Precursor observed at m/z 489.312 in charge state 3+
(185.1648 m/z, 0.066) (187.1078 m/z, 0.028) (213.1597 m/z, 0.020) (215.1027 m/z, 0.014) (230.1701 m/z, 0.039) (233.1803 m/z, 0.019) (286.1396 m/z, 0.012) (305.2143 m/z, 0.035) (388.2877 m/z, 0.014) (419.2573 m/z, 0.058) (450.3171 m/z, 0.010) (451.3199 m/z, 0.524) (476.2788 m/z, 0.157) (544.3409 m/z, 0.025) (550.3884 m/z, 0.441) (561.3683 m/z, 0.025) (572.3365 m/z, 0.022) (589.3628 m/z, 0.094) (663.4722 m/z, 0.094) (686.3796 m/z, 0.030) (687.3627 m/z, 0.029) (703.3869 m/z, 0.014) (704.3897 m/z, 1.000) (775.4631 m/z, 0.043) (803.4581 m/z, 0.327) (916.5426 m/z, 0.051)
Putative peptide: [TMTpro]-NGLDVLVK[TMTpro] (confident, 99%)
Modifications: a TMTpro tag on the N-terminus and a TMTpro tag on K8 | Molecular formula: C54[13C]14H118N12[15N]4O18 | Calculated mass: 1464.9161 Da | Share of listed intensity explained: 96% | Bonds covered: 7 of 7 | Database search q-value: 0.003 | Source protein: Mitochondrial 2-oxoglutarate/malate carrier protein (SLC25A11, A0A9F2RBH9) | Position in protein: 77-84 | Taxon: Python bivittatus | Observed mass: 1464.914 Da | Stretches of unproven order: none
Assigned peaks:
(185.1648 m/z, 0.066) [internal VL-CO] (187.1078 m/z, 0.028) [internal DV-CO] (213.1597 m/z, 0.020) [internal VL] (215.1027 m/z, 0.014) [internal DV] (230.1701 m/z, 0.039) [unknown] (233.1803 m/z, 0.019) [unknown] (286.1396 m/z, 0.012) [internal GLD] (305.2143 m/z, 0.035) [tag ion] (388.2877 m/z, 0.014) [unknown] (419.2573 m/z, 0.058) [b1] (450.3171 m/z, 0.010) [unknown] (451.3199 m/z, 0.524) [y1] (476.2788 m/z, 0.157) [b2] (544.3409 m/z, 0.025) [unknown] (550.3884 m/z, 0.441) [y2] (561.3683 m/z, 0.025) [a3] (572.3365 m/z, 0.022) [b3-NH3] (589.3628 m/z, 0.094) [b3] (663.4722 m/z, 0.094) [y3] (686.3796 m/z, 0.030) [b4-H2O] (687.3627 m/z, 0.029) [b4-NH3] (703.3869 m/z, 0.014) [unknown] (704.3897 m/z, 1.000) [b4] (775.4631 m/z, 0.043) [a5] (803.4581 m/z, 0.327) [b5] (916.5426 m/z, 0.051) [b6]

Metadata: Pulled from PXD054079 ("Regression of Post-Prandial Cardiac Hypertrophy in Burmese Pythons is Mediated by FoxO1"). Species sampled: Python bivittatus. The protein sample was treated with trypsin for digestion. Instrument: Q Exactive HF-X. Fragment m/z values are singly charged equivalents where a charge could be assigned, and as recorded otherwise.